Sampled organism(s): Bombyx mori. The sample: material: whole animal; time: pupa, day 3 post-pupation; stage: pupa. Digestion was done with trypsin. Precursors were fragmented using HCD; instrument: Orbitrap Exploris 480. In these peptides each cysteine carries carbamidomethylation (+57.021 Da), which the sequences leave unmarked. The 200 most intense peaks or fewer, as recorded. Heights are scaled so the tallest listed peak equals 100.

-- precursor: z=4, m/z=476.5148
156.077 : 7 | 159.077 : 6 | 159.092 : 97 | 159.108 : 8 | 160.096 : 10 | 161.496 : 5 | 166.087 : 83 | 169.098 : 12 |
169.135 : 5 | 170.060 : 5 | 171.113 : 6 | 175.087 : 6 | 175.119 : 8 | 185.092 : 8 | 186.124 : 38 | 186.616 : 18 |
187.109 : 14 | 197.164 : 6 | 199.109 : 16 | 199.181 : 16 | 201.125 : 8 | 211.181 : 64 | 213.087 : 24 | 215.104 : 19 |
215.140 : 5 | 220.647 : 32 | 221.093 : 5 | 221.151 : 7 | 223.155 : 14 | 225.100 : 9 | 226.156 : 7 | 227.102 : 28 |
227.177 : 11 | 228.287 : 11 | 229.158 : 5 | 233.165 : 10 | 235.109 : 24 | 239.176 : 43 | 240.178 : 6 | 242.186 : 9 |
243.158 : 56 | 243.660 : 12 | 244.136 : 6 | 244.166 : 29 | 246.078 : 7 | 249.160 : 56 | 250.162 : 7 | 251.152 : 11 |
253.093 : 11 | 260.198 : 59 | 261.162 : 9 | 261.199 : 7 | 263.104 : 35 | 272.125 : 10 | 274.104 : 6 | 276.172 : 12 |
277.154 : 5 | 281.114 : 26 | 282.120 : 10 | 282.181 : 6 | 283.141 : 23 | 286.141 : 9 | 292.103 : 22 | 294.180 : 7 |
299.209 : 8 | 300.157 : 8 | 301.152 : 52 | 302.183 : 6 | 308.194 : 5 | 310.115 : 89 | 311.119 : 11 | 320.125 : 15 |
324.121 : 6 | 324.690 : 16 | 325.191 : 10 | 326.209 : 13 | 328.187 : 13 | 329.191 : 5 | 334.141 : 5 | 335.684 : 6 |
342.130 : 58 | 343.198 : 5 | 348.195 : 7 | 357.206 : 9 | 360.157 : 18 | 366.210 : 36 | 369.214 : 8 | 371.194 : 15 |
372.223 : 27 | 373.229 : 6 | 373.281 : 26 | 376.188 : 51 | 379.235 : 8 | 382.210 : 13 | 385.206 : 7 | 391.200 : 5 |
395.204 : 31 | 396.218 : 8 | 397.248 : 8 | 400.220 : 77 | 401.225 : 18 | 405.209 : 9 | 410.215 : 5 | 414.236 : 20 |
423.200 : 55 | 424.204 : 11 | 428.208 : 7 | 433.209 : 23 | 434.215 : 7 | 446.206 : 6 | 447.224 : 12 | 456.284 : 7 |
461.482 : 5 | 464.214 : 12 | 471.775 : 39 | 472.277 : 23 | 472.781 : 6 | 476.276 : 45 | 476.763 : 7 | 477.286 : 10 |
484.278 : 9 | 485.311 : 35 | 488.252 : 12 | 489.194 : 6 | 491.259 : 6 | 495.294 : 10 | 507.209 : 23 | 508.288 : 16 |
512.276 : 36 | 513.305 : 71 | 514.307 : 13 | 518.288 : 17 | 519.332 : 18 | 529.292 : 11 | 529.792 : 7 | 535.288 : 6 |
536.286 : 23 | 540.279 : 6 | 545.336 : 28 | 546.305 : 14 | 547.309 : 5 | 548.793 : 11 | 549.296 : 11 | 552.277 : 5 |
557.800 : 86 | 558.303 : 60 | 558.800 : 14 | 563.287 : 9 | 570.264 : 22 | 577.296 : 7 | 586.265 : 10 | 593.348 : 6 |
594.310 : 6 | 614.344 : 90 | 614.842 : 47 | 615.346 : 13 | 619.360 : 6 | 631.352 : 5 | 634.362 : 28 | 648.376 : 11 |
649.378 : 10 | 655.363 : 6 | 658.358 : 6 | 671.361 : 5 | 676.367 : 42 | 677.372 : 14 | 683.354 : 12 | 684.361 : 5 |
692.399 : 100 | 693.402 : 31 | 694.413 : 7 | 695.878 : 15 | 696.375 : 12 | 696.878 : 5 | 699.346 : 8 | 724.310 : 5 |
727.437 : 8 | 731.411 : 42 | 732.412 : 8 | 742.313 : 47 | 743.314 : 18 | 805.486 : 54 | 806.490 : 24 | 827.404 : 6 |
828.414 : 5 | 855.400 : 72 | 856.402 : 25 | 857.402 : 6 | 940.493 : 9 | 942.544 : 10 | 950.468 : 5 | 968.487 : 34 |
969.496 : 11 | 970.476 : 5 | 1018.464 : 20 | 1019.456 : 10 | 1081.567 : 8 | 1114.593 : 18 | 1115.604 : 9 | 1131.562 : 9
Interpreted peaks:
mz,ion
260.198,y2
373.281,y3
545.336,y5
692.399,y6
805.486,y7
942.544,y8
471.775,y8++
529.292,y9++
1114.593,y10
557.800,y10++
614.344,y11++
695.878,y12++
186.124,b2
301.152,b3
400.220,b4
513.305,b5
676.367,b6
242.186,y2-H2O
548.793,y10-H2O++
169.098,b2-NH3
283.141,b3-H2O
382.210,b4-H2O
495.294,b5-H2O
658.358,b6-H2O
372.223,a4
485.311,a5
648.376,a6
286.141,internal IGD
310.115,internal GDH
320.125,internal FGD
328.187,internal DVL
343.198,internal KDV
423.200,internal IGDH
433.209,internal IFGD
456.284,internal KDVL
261.199,y2 iso1
311.119,internal GDH iso1
329.191,internal DVL iso1
373.229,a4 iso1
401.225,b4 iso1
424.204,internal IGDH iso1
434.215,internal IFGD iso1
472.277,y8++ iso1
472.781,y8++ iso2
514.307,b5 iso1
529.792,y9++ iso1
549.296,y10-H2O++ iso1
558.303,y10++ iso1
558.800,y10++ iso2
614.842,y11++ iso1
615.346,y11++ iso2
677.372,b6 iso1
693.402,y6 iso1
696.375,y12++ iso1
696.878,y12++ iso2
806.490,y7 iso1
1115.604,y10 iso1
Call: GKDVLYIGDHIFGDILK - 99%
Chemical formula: C89H139N21O25
Precursor error: +2.6 ppm